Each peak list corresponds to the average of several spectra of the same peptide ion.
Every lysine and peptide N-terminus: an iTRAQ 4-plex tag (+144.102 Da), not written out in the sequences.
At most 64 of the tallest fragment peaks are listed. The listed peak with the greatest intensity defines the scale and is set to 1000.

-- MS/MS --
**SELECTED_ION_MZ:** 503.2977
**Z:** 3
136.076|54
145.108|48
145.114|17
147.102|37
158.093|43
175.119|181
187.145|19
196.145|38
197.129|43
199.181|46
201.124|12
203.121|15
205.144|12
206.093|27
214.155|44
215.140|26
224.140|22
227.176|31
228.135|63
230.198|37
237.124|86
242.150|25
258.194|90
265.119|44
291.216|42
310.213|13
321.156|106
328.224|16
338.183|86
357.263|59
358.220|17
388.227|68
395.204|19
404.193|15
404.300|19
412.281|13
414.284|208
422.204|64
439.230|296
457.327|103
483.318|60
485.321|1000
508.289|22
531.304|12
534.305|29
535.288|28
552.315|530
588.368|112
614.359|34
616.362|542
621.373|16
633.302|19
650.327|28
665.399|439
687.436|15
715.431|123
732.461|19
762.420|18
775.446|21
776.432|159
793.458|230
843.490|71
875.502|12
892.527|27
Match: IVGAMVQIITYR, confident, 99%
PTMs: only the fixed ones | Formula: C66[13C]3H118N17[15N]O17S | Monoisotopic mass: 1506.8714 Da | Intensity explained: 91% | Bonds covered: 11 of 11 | Order not fixed by the main ion series: none
Ion assignments:
mz,ion
136.076,imm. Y
145.108,intact tag
158.093,y(1)-NH3
175.119,y(1)
187.145,internal-IT-CO
197.129,internal-IT-H2O
199.181,internal-II-CO
214.155,internal-QI-CO
215.140,internal-IT
227.176,internal-II
228.135,internal-VQ
230.198,a(1)
237.124,internal-TY-CO
242.150,internal-QI
258.194,b(1)
265.119,internal-TY
310.213,internal-IIT-H2O
321.156,y(2)-NH3
328.224,internal-IIT
338.183,y(2)
357.263,b(2)
388.227,y(6)-H2O²⁺
414.284,b(3)
422.204,y(3)-NH3
439.230,y(3)
457.327,a(4)
485.321,b(4)
534.305,y(4)-H2O
535.288,y(4)-NH3
552.315,y(4)
588.368,a(5)
616.362,b(5)
665.399,y(5)
687.436,a(6)
715.431,b(6)
775.446,y(6)-H2O
776.432,y(6)-NH3
793.458,y(6)
843.490,b(7)
875.502,y(7)-NH3
892.527,y(7)

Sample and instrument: The material is from Plasmodium falciparum. Precursor fragmentation: HCD.